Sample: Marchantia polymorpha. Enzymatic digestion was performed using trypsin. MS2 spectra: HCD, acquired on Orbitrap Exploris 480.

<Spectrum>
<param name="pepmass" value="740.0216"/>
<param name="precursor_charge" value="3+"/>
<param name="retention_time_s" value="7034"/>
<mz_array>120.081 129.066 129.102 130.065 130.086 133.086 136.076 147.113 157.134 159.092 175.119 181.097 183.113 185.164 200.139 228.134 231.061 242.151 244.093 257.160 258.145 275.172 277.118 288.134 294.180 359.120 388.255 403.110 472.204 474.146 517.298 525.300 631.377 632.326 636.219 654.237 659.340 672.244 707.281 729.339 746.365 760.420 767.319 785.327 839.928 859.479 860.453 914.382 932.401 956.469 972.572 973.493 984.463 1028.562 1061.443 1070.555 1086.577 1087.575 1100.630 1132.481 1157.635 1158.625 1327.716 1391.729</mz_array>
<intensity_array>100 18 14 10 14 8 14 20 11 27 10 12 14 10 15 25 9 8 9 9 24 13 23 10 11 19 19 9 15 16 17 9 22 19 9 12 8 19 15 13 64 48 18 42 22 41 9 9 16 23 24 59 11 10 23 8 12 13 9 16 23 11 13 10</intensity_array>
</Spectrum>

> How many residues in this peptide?
20 residues in total.

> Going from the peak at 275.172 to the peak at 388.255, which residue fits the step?
The observed gap, 113.083, agrees with the residue mass of leucine or isoleucine (L/I), 113.084.

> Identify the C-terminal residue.
Lysine (K)

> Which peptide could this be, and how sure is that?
{"AGDDDPTLFEALNLNDELQK": "firm, 99%"}

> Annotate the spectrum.
F immonium: 120.081
b2: 129.066
y1-H2O: 129.102
y1-NH3: 130.086
y1: 147.113
int. LN-CO: 200.139
int. LN: 228.134
int. DD: 231.061
int. LQ: 242.151
b3: 244.093
y2-H2O: 257.160
y2-NH3: 258.145
y2: 275.172
int. FE: 277.118
b4: 359.120
y3: 388.255
int. GDDD: 403.110
int. LNDE: 472.204
b5: 474.146
y4: 517.298
y5: 632.326
b7-H2O: 654.237
int. PTLFEA: 659.340
b7: 672.244
y6-NH3: 729.339
y6: 746.365
b8-H2O: 767.319
b8: 785.327
b9-H2O: 914.382
b9: 932.401
y8-NH3: 956.469
y8: 973.493
b10: 1061.443
y9: 1086.577
y9 isotope: 1087.575
b11: 1132.481

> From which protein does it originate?
VHS domain-containing protein (AXG93_638s1330, A0A176W539), residues 497 to 516; it is shared, with other genes numbering 1.